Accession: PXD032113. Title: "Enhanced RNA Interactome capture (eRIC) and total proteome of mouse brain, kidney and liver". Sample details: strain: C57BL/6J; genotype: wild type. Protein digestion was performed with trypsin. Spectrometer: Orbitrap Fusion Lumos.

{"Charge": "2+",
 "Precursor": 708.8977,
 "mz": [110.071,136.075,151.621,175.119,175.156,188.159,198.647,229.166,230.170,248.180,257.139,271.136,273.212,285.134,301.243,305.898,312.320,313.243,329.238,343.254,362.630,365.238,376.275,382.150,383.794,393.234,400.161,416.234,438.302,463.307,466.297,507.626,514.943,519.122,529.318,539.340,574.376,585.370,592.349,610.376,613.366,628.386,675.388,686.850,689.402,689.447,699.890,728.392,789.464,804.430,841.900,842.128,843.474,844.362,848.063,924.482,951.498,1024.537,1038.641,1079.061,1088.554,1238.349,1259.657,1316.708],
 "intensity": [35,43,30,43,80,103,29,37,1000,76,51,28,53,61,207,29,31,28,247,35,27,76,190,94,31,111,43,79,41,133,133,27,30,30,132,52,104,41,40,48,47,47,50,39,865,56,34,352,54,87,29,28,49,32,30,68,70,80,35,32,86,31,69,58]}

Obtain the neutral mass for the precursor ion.
Neutral mass = 2 × (m/z − 1.00728) = 1415.781 Da.

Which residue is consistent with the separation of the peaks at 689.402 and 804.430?
The two peaks differ by 115.028; this matches aspartate (D), residue mass 115.027.

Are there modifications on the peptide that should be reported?
Yes. To report: a TMT 6/10/11-plex tag on the N-terminus and a TMT 6/10/11-plex tag on K8.

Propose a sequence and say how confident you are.
(tmt)-VHFDPESK(tmt) 99%

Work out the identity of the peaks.
y1 at 376.275, y2 at 463.307, y3 at 592.349, y4 at 689.402, y5 at 804.430, y6 at 951.498, y7 at 1088.554, b1 at 329.238, b2 at 466.297, b3 at 613.366, b4 at 728.392, a1 at 301.243, a2 at 438.302, a3 at 585.370, parent-H2O(2+) at 699.890, int. HF-CO at 257.139, int. HF at 285.134, int. HFD at 400.161, imm H at 110.071, intact tag at 230.170

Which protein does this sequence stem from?
Elongation factor G, mitochondrial (Gfm1, Q8K0D5), residues 482 to 489.